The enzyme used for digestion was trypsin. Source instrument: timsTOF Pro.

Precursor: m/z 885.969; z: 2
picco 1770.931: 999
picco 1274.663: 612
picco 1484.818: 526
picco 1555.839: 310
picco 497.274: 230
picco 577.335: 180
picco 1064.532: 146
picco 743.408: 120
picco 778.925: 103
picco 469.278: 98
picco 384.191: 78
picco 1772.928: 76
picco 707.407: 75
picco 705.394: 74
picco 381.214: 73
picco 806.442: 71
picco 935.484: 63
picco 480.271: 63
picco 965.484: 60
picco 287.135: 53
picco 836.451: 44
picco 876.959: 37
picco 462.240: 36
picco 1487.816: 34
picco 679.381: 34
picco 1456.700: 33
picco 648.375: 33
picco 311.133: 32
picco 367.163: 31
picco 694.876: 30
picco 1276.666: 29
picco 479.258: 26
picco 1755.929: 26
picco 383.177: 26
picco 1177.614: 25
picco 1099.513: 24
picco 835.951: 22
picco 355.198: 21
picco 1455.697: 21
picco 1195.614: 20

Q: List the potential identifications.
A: TNAPLPLEETGAPVSFK
Certainty: 99%

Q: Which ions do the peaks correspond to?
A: prec at 1770.93, y12 at 1274.66, y14 at 1484.82, y15 at 1555.84, b5 at 497.27, y5 at 577.34, y10 at 1064.53, a5 at 469.28, b4 at 384.19, b7 at 707.41, y7 at 705.39, y3 at 381.21, y8 at 806.44, y9 at 935.48, b9 at 965.48, b3 at 287.14, b8 at 836.45, prec-H2O++ at 876.96, y6 at 648.38, b4-NH3 at 367.16, b5-H2O at 479.26, y11 at 1177.61, int APVS at 355.20

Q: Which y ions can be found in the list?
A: y3, y5, y6, y7, y8, y9, y10, y11, y12, y14 and y15.

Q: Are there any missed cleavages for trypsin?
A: It has none.

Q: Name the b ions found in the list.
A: b3, b4, b5, b7, b8 and b9.